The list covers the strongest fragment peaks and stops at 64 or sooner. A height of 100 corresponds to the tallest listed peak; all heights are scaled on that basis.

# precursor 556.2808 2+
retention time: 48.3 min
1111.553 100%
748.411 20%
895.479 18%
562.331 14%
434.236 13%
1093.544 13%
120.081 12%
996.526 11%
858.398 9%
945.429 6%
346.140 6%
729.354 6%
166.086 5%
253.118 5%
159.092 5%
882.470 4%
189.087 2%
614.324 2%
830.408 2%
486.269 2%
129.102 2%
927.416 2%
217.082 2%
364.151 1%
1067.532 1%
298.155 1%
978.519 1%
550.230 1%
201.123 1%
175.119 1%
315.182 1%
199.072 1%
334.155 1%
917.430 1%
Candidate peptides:
1) DTFWKGTTR, 0.99
PTMs: none | Formula: C50H74N14O15 | Monoisotopic mass: 1110.5458 Da | Mass error: +1.1 ppm | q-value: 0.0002 | Organism: Homo sapiens
Assigned peaks:
y1 175.119
y4 434.236
y5 562.331
y6 748.411
y7 895.479
y8 996.526
b2 217.082
b3 364.151
b4 550.230
y8-H2O 978.519
b2-H2O 199.072
b3-H2O 346.140
a2 189.087
p 1111.553
internal WK 315.182
internal FW 334.155
F immonium 120.081
W immonium 159.092
Probably mixed in: TRLDQDESF [z=2] - y1 166.086, y2 253.118, b4 486.269, b5 614.324, b6 729.354, b7 858.398, b8 945.429

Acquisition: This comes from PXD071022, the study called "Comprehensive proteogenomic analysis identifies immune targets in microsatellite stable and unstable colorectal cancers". The sample originates from Homo sapiens. Experimental condition: material: primary tumor tissue (colon); clinical group: colorectal adenocarcinoma; extract: HLA class I peptides (W6/32 immunoprecipitation). No digest: the peptides were measured without adding a protease. Instrument = Orbitrap Ascend.